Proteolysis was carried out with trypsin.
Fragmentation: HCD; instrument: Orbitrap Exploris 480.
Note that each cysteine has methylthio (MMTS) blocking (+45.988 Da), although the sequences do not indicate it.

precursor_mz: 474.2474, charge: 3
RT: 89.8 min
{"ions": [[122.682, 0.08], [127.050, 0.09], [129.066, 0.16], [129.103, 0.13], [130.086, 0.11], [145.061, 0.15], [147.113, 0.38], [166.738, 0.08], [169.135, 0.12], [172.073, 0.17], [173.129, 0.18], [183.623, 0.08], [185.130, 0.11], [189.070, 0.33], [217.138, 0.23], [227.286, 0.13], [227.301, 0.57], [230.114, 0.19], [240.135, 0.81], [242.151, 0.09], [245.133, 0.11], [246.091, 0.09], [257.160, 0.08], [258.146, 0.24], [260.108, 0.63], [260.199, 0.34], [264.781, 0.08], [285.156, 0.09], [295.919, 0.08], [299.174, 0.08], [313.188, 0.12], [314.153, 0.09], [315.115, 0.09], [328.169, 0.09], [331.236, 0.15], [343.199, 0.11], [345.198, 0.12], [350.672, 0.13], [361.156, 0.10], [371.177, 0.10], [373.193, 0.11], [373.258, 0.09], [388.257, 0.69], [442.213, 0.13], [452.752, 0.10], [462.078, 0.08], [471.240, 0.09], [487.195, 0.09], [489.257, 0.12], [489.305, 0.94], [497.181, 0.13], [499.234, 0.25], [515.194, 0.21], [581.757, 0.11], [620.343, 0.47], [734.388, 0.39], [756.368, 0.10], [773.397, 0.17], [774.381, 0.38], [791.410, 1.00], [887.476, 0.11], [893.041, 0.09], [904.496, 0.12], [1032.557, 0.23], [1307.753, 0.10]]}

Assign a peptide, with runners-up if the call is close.
GSIMGALGNMTGAIK - 0.99

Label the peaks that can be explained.
127.050 b2-H2O | 129.066 GA internal | 129.103 y1-H2O | 130.086 y1-NH3 | 145.061 b2 | 147.113 y1 | 172.073 GN internal | 185.130 AL internal | 189.070 MG internal | 217.138 IM-CO internal | 230.114 TGA internal | 240.135 b3-H2O | 242.151 GAL internal | 245.133 IM internal | 246.091 NM internal | 258.146 b3 | 260.108 MGA internal | 260.199 y2 | 285.156 LGN internal | 299.174 GALG internal | 331.236 y3 | 343.199 TGAI internal | 361.156 MTGA internal | 371.177 b4-H2O | 373.193 IMGA internal | 388.257 y4 | 452.752 y9(2+) | 489.305 y5 | 499.234 b6-H2O | 620.343 y6 | 734.388 y7 | 773.397 y8-H2O | 774.381 y8-NH3 | 791.410 y8 | 887.476 y9-NH3 | 904.496 y9 | 1032.557 y11

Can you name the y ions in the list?
y1, y2, y3, y4, y5, y6, y7, y8, y9 and y11.